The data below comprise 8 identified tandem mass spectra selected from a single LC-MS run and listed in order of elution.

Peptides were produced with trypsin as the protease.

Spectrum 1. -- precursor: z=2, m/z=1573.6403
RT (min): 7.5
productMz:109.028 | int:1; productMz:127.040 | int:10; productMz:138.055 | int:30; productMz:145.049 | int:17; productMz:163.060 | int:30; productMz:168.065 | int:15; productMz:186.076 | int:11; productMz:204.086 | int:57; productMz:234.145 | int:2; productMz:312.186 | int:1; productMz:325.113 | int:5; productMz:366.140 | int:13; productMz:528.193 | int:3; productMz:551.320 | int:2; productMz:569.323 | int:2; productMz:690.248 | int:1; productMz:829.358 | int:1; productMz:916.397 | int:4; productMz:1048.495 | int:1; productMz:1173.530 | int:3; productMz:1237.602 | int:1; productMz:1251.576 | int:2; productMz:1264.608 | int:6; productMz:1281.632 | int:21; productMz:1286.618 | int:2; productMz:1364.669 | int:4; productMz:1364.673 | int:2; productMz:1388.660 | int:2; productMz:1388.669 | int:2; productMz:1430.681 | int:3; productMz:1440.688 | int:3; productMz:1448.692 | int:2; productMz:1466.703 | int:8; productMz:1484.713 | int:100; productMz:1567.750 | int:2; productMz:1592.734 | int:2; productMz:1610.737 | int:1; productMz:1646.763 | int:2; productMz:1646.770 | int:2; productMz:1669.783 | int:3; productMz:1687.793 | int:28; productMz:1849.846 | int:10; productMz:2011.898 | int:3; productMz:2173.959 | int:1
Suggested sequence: TPIGTVSYN(+1864.63)DSK
Match probability: 90%
Precursor error: +2.2 ppm; Bonds covered: 3 of 11; Precursor neutral mass: 3145.266 Da
Matched peaks:
* 138.055 = HexNAc fragment
* 168.065 = HexNAc-2H2O
* 186.076 = HexNAc-H2O
* 204.086 = HexNAc
* 234.145 = y2
* 312.186 = b3
* 366.140 = HexHexNAc
* 528.193 = Hex2HexNAc
* 551.320 = b6-H2O
* 569.323 = b6
* 1048.495 = b10
* 1281.632 = Y0
* 1484.713 = Y1
* 1687.793 = Y2
* 1849.846 = Y3
* 2011.898 = Y4
* 2173.959 = Y5

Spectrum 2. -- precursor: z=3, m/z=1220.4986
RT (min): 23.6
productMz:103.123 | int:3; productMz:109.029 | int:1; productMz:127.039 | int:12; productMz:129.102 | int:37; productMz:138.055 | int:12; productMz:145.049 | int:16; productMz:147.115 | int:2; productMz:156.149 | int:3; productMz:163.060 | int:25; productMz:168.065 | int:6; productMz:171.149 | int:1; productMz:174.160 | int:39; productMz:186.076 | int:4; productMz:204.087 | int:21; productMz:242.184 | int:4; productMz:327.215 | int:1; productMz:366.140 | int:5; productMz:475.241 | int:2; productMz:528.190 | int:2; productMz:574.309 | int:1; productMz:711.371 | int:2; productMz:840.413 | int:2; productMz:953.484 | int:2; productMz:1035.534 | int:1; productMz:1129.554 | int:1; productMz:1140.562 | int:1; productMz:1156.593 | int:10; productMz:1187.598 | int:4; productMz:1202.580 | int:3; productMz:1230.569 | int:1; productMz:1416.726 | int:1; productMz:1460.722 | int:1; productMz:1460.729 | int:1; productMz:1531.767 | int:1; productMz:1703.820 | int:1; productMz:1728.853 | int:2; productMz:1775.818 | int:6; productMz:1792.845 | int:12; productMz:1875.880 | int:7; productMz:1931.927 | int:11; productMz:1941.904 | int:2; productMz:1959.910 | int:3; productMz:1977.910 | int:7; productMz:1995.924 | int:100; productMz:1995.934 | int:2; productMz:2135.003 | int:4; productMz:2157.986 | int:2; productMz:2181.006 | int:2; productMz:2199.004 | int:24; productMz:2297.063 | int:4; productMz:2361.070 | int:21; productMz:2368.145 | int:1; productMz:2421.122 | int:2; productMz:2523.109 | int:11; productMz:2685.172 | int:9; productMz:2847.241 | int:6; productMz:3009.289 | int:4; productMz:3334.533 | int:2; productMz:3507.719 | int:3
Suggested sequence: M(+15.99)N(+1864.63)ASSVSFLEHVYHR as its M+2 isotope
Match probability: 90%
Bonds covered: 7 of 14; Precursor neutral mass: 3658.474 Da (M+2 peak)
Matched peaks:
* 138.055 = HexNAc fragment
* 168.065 = HexNAc-2H2O
* 186.076 = HexNAc-H2O
* 204.087 = HexNAc
* 366.140 = HexHexNAc
* 475.241 = y3
* 528.190 = Hex2HexNAc
* 574.309 = y4
* 711.371 = y5
* 840.413 = y6
* 1187.598 = y9
* 1460.729 = y12
* 1531.767 = y13
* 1792.845 = Y0
* 1995.924 = Y1
* 2199.004 = Y2
* 2361.070 = Y3
* 2523.109 = Y4
* 2685.172 = Y5

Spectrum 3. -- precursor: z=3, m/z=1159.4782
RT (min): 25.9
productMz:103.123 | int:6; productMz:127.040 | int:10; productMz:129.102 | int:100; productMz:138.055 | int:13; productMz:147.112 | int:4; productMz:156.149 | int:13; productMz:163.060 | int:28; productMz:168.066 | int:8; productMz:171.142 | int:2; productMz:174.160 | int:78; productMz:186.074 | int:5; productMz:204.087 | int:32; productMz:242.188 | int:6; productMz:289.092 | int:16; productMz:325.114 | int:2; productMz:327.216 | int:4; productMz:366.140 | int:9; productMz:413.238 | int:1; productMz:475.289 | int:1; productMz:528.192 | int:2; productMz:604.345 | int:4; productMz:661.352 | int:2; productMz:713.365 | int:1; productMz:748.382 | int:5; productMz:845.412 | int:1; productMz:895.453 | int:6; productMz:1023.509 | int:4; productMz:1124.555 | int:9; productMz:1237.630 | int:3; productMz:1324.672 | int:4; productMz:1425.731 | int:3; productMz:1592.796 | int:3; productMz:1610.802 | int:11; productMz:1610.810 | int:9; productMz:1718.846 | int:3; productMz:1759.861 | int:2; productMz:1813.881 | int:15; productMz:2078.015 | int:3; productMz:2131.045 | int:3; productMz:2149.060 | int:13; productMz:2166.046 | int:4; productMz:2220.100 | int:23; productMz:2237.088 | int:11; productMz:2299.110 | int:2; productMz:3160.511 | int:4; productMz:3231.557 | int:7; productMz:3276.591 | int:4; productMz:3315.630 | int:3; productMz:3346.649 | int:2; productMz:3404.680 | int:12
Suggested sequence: N(+1864.63)ATSLTQFSADSLQK as its M+1 isotope
Match probability: 90%
Bonds covered: 10 of 14; Precursor neutral mass: 3475.413 Da (M+1 peak)
Matched peaks:
* 129.102 = y1-H2O
* 138.055 = HexNAc fragment
* 147.112 = y1
* 168.066 = HexNAc-2H2O
* 186.074 = HexNAc-H2O
* 204.087 = HexNAc
* 366.140 = HexHexNAc
* 475.289 = y4
* 528.192 = Hex2HexNAc
* 661.352 = y6
* 713.365 = y13++
* 748.382 = y7
* 845.412 = b8-H2O
* 895.453 = y8
* 1023.509 = y9
* 1124.555 = y10
* 1237.630 = y11
* 1324.672 = y12
* 1425.731 = y13
* 1610.802 = Y0
* 1813.881 = Y1

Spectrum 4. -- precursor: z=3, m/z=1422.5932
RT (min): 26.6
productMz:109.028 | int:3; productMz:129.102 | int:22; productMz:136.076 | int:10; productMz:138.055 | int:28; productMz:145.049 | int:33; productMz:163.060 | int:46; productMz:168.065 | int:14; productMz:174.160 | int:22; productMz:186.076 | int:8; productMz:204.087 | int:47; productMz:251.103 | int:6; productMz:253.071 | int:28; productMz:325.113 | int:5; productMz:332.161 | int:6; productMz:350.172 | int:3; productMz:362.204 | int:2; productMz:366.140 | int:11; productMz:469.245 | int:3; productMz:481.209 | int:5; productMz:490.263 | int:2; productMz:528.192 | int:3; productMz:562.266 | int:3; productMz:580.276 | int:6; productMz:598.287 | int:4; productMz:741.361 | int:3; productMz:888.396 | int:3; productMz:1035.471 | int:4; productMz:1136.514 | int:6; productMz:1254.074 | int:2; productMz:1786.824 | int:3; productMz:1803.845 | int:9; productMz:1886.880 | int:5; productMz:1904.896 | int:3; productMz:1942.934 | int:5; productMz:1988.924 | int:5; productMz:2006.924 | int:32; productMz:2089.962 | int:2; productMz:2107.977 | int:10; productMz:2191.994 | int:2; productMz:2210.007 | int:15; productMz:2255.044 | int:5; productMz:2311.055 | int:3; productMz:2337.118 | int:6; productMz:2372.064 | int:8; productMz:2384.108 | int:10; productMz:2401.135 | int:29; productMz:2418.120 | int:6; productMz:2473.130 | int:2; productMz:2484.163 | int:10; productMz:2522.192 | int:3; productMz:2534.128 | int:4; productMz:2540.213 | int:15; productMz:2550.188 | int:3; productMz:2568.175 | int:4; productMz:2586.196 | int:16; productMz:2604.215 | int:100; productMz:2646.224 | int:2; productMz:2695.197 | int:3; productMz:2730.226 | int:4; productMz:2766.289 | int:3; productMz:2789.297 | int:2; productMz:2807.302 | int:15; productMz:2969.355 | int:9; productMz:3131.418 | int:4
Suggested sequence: VSYFTPGSAQN(+1864.63)LTFM(+15.99)NHQGGTK
Match probability: 90%
Precursor error: +1.6 ppm; Bonds covered: 10 of 21; Precursor neutral mass: 4264.758 Da
Matched peaks:
* 129.102 = y1-H2O
* 136.076 = imm Y
* 138.055 = HexNAc fragment
* 168.065 = HexNAc-2H2O
* 186.076 = HexNAc-H2O
* 204.087 = HexNAc
* 251.103 = int(SY)
* 332.161 = b3-H2O
* 350.172 = b3
* 362.204 = y4
* 366.140 = HexHexNAc
* 490.263 = y5
* 528.192 = Hex2HexNAc
* 580.276 = b5-H2O
* 598.287 = b5
* 741.361 = y7
* 888.396 = y8
* 1035.471 = y9
* 1136.514 = y10
* 1786.824 = y17-NH3
* 1803.845 = y17
* 1886.880 = y18-H2O
* 1904.896 = y18
* 2255.044 = b21
* 2401.135 = Y0
* 2604.215 = Y1
* 2807.302 = Y2
* 2969.355 = Y3
* 3131.418 = Y4

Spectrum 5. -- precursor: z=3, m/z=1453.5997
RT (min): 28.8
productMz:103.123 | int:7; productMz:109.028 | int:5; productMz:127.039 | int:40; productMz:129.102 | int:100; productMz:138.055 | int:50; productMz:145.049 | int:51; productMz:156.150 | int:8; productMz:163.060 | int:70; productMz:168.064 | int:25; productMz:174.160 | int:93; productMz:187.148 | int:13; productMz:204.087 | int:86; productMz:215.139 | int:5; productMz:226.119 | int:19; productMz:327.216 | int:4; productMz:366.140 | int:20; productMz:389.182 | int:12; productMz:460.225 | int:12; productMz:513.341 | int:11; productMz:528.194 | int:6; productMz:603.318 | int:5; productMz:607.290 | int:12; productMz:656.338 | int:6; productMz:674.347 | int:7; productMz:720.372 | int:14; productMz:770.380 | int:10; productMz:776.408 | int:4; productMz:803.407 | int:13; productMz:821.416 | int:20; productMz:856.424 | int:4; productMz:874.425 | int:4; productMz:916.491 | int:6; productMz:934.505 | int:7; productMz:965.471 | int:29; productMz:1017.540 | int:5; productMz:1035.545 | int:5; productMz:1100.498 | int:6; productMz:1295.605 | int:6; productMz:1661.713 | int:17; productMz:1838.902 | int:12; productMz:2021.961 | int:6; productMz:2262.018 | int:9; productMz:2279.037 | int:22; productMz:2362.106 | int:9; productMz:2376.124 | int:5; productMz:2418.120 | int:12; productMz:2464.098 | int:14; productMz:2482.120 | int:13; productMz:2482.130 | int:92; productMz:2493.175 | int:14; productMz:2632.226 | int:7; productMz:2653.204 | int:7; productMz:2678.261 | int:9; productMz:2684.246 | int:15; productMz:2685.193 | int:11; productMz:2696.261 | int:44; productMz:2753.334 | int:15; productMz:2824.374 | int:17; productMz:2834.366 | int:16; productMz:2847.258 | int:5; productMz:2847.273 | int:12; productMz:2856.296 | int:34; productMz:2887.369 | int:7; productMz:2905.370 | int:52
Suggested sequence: TLPQYAFITPN(+1864.63)M(+15.99)TNDGHDSNIK as its M+1 isotope
Match probability: 90%
Bonds covered: 8 of 21; Precursor neutral mass: 4357.777 Da (M+1 peak)
Matched peaks:
* 129.102 = y1-H2O
* 138.055 = HexNAc fragment
* 168.064 = HexNAc-2H2O
* 204.087 = HexNAc
* 215.139 = b2
* 366.140 = HexHexNAc
* 389.182 = int(PQY)
* 528.194 = Hex2HexNAc
* 603.318 = b5
* 607.290 = int(PQYAF)
* 656.338 = b6-H2O
* 674.347 = b6
* 720.372 = int(PQYAFI)
* 770.380 = y7
* 803.407 = b7-H2O
* 821.416 = b7
* 916.491 = b8-H2O
* 934.505 = b8
* 1017.540 = b9-H2O
* 1035.545 = b9
* 1100.498 = y10
* 2262.018 = y20-NH3
* 2279.037 = y20
* 2493.175 = Y0
* 2696.261 = Y1

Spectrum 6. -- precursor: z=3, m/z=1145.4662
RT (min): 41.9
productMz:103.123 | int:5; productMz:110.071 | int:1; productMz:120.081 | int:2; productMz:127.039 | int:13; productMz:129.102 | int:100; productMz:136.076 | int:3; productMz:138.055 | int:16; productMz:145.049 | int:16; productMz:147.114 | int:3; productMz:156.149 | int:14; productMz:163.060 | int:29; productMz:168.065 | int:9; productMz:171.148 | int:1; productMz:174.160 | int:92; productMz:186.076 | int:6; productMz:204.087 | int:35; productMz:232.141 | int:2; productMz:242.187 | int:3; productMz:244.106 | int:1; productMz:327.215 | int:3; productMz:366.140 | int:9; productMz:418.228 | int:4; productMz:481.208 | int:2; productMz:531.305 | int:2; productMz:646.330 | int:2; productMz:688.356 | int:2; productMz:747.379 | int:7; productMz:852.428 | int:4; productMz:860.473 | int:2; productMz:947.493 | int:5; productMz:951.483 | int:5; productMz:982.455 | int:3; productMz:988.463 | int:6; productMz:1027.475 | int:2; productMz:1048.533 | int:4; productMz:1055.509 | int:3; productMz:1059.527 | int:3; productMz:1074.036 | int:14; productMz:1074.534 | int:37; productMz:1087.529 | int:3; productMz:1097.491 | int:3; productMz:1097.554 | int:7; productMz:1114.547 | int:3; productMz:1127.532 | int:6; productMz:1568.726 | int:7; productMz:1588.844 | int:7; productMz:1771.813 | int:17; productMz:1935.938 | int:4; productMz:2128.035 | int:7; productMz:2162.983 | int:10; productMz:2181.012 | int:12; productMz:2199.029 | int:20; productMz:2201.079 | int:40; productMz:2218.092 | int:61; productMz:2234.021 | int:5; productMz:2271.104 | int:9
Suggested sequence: DAGYN(+1864.63)TSITDIWGR as its M+1 isotope
Match probability: 90%
Bonds covered: 8 of 13; Precursor neutral mass: 3433.377 Da (M+1 peak)
Matched peaks:
* 136.076 = imm Y
* 138.055 = HexNAc fragment
* 168.065 = HexNAc-2H2O
* 186.076 = HexNAc-H2O
* 204.087 = HexNAc
* 232.141 = y2
* 366.140 = HexHexNAc
* 418.228 = y3
* 531.305 = y4
* 646.330 = y5
* 747.379 = y6
* 860.473 = y7
* 947.493 = y8
* 1048.533 = y9
* 1568.726 = Y0
* 1771.813 = Y1

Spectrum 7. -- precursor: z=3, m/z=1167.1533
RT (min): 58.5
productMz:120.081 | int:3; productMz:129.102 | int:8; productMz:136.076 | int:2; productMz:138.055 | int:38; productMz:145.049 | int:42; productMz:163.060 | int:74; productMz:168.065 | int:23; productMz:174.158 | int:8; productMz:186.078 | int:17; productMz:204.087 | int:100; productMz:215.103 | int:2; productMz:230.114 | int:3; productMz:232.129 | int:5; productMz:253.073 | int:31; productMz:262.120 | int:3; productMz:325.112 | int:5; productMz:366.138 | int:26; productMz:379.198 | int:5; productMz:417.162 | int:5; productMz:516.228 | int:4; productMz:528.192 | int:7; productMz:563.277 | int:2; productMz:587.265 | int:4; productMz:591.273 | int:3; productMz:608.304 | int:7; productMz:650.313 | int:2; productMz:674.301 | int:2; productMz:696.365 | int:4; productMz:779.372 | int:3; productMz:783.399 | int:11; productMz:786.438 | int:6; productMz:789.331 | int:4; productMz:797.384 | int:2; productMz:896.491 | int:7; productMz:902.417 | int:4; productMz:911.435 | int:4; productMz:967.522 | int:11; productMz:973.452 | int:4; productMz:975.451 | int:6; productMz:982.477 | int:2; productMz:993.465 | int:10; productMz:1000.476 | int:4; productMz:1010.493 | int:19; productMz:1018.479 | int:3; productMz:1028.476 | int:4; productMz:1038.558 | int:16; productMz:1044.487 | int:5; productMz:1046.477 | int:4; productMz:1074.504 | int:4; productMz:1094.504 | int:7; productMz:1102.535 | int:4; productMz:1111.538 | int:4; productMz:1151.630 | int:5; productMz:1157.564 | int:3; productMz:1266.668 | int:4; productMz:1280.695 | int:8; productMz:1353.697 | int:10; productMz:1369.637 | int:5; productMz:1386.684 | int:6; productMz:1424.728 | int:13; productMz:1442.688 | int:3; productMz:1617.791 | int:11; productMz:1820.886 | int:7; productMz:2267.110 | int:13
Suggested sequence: AYTINSFNVTQFNV carrying about 1882 Da of N-glycan of unsettled composition
Match probability: 90%
Precursor neutral mass: 3498.438 Da
Matched peaks:
* 120.081 = imm F
* 136.076 = imm Y
* 138.055 = HexNAc fragment
* 168.065 = HexNAc-2H2O
* 186.078 = HexNAc-H2O
* 204.087 = HexNAc
* 215.103 = y2-NH3
* 230.114 = int(TQ)
* 232.129 = y2
* 262.120 = int(FN)
* 366.138 = HexHexNAc
* 379.198 = y3
* 528.192 = Hex2HexNAc
* 563.277 = b5
* 591.273 = y5-NH3
* 608.304 = y5
* 650.313 = b6
* 779.372 = b7-H2O
* 797.384 = b7
* 911.435 = b8
* 993.465 = b9-NH3
* 1010.493 = b9
* 1094.504 = b10-NH3
* 1111.538 = b10
* 1369.637 = b12-NH3
* 1386.684 = b12
* 1617.791 = Y0
* 1820.886 = Y1

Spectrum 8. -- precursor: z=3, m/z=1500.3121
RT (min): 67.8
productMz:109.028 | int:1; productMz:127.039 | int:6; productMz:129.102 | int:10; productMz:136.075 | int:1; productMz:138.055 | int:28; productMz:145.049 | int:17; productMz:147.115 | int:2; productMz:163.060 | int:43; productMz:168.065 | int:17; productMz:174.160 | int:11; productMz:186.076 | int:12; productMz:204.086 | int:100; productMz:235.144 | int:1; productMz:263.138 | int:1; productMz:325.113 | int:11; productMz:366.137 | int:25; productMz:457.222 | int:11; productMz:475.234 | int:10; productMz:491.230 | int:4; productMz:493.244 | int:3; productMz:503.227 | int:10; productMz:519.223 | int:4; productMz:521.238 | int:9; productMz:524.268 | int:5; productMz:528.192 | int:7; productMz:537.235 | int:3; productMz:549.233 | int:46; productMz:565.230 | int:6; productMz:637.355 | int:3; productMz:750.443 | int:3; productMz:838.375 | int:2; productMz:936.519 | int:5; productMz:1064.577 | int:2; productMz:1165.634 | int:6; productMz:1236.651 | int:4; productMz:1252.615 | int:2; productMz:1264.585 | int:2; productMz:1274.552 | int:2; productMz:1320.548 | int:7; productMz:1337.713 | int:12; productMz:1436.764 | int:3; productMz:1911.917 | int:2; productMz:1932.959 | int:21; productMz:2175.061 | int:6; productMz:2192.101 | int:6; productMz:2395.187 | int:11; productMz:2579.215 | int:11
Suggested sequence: YVYNDTVTATQWLIDYVK, glycosylated (about 2305 Da of glycan, composition uncertain), taking the precursor as the M+2 isotope peak
Match probability: 90%
Precursor neutral mass: 4497.914 Da
Matched peaks:
* 129.102 = y1-H2O
* 136.075 = imm Y
* 138.055 = HexNAc fragment
* 147.115 = y1
* 168.065 = HexNAc-2H2O
* 186.076 = HexNAc-H2O
* 204.086 = HexNAc
* 235.144 = a2
* 263.138 = b2
* 366.137 = HexHexNAc
* 524.268 = y4
* 528.192 = Hex2HexNAc
* 637.355 = y5
* 750.443 = y6
* 838.375 = b7-NH3
* 936.519 = y7
* 1064.577 = y8
* 1165.634 = y9
* 1236.651 = y10
* 1337.713 = y11
* 1436.764 = y12
* 1911.917 = y16-H2O
* 2192.101 = Y0
* 2395.187 = Y1